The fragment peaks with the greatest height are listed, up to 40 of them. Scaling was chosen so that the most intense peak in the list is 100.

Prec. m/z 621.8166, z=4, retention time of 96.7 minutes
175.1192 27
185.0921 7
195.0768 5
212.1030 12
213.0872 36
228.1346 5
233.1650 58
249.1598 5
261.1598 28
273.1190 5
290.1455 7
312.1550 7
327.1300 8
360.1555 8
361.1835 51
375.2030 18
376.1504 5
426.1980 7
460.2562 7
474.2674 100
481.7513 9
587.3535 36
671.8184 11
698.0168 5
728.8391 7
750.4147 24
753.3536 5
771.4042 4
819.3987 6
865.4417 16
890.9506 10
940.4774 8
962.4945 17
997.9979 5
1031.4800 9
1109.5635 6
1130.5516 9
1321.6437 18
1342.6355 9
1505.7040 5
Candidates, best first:
1. FLNPDVFTTKPDFPDYLLADR (prob. 0.99)
Mods: none
Theoretical neutral mass: 2483.2373 Da
Error: +0.0 ppm
Intensity explained: 86%
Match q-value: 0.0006
Marked peaks:
175.1192 27 y1+
185.0921 7 int PD-CO
195.0768 5 n/a
212.1030 12 int NP
213.0872 36 int PD
228.1346 5 int LN
233.1650 58 a2+
249.1598 5 n/a
261.1598 28 b2+
273.1190 5 y2-NH3+
290.1455 7 y2+
312.1550 7 int PDV
327.1300 8 int NPD
360.1555 8 int PDF
361.1835 51 y3+
375.2030 18 b3+
376.1504 5 int PDY
426.1980 7 int NPDV
460.2562 7 n/a
474.2674 100 y4+
481.7513 9 y8++
587.3535 36 y5+
671.8184 11 n/a
698.0168 5 n/a
728.8391 7 n/a
750.4147 24 y6+
753.3536 5 n/a
771.4042 4 n/a
819.3987 6 n/a
865.4417 16 y7+
890.9506 10 y15-H2O++
940.4774 8 y16-H2O++
962.4945 17 y8+
997.9979 5 y17-H2O++
1031.4800 9 n/a
1109.5635 6 y9+
1130.5516 9 n/a
1321.6437 18 y11+
1342.6355 9 n/a
1505.7040 5 n/a

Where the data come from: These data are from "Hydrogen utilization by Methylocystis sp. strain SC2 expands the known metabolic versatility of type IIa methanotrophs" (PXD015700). Material from Methylocystis hydrogenophila was analysed. The sample: strain: SC2; material: cells. The enzyme used for digestion was trypsin. Which instrument? Q Exactive.